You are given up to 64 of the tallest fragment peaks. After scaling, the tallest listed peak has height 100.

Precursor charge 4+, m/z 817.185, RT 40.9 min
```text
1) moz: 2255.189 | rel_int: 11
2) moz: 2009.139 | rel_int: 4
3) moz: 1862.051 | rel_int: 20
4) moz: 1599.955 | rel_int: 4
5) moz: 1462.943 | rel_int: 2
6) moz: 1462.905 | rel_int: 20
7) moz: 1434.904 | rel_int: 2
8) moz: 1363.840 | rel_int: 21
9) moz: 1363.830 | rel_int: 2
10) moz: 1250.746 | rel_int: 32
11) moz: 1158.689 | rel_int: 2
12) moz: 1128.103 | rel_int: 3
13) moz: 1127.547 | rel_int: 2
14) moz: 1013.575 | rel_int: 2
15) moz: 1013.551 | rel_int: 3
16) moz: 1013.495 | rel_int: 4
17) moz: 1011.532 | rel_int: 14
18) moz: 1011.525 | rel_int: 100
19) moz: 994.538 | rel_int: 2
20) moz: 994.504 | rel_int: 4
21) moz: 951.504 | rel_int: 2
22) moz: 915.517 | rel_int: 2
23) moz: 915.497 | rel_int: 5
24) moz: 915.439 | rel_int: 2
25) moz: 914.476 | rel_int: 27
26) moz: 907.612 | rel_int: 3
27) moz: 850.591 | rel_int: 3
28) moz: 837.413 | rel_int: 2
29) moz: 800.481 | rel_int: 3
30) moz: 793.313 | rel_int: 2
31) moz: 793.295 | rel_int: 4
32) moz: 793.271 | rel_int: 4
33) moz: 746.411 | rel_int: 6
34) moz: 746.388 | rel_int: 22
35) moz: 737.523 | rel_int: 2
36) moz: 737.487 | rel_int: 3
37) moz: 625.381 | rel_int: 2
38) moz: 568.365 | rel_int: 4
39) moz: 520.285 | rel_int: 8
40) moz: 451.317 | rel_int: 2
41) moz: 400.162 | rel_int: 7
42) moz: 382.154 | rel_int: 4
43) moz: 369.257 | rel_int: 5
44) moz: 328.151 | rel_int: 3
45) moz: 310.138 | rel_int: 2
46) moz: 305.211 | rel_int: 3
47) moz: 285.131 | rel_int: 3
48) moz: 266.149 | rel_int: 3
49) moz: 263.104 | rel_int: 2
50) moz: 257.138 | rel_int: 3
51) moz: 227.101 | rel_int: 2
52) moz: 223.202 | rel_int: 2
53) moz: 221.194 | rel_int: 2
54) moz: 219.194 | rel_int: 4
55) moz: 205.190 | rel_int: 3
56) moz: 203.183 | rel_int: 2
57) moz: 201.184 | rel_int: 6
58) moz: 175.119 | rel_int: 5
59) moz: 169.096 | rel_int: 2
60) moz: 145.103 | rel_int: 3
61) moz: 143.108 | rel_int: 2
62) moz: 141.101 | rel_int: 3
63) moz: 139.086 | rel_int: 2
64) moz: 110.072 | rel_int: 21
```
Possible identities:
1. [iTRAQ8plex]-K[iTRAQ8plex]LGIDDLVHFDFMDPPAPETLMR - near certain, 99%
Intensity explained: 59%
Backbone bonds with an ion: 15 of 22
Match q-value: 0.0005
Protein: RNA helicase (DHX15, A0ABI7YXM1)
Residues: 608-630
Species: Felis catus
Residues the ladder does not order: I4-D5, F10-D11, M13-D14, P16-A17, P18-E19, T20-M22
Marked peaks: 110.072 is immonium H; 141.101 is int PA-CO; 169.096 is int PA; 175.119 is y1; 227.101 is int PE; 257.138 is int HF-CO; 266.149 is int PPA; 285.131 is int HF; 305.211 is whole tag; 310.138 is int DPP; 328.151 is int PET; 369.257 is b1 2+; 400.162 is int HFD; 520.285 is y4; 568.365 is b5 2+; 737.523 is b1; 746.388 is y6; 800.481 is b9 2+; 850.591 is b2; 907.612 is b3; 914.476 is y8; 994.504 is y9-NH3; 1011.532 is y9; 1128.103 is b14 2+; 1250.746 is b6; 1363.840 is b7; 1434.904 is a8; 1462.905 is b8; 1599.955 is b9; 1862.051 is b11; 2009.139 is b12; 2255.189 is b14

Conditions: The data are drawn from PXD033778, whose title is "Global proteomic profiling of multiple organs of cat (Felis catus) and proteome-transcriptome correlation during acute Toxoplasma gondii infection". Sample source (organism): Felis catus. The sample: time: 7 days post-infection. Protein cleavage by trypsin. The instrument used was TripleTOF 5600.